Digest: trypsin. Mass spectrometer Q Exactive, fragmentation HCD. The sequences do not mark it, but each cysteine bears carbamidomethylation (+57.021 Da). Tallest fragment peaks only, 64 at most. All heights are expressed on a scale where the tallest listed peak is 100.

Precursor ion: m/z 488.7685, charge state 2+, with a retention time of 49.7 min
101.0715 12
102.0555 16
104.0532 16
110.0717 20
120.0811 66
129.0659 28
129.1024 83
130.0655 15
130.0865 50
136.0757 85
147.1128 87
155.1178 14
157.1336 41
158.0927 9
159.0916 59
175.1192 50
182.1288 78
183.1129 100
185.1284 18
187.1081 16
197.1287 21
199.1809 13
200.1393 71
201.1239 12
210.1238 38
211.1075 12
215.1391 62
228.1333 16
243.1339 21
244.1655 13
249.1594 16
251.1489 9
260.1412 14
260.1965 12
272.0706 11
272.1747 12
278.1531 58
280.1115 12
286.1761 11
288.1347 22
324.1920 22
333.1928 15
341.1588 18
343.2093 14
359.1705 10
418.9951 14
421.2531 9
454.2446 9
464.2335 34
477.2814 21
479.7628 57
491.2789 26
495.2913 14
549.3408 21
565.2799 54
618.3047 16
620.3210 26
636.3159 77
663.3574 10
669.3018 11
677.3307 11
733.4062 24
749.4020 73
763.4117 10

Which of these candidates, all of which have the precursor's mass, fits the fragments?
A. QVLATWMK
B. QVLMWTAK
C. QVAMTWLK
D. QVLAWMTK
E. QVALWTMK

A, peptide QVLATWMK.

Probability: 0.99
Fragment ions:
147.1128 → y1
129.1024 → y1-H2O
636.3159 → y5
749.4020 → y6
200.1393 → a2
159.0916 → imm W
278.1531 → y2
479.7628 → parent-H2O++
565.2799 → y4
130.0865 → y1-NH3
210.1238 → b2-H2O
464.2335 → y3
324.1920 → b3-NH3
341.1588 → internal-ATW-H2O
104.0532 → imm M
228.1333 → b2
618.3047 → y5-H2O
260.1412 → y2-H2O
495.2913 → b5-H2O
101.0715 → a1
211.1075 → b2-NH3
286.1761 → internal-LAT
359.1705 → internal-ATW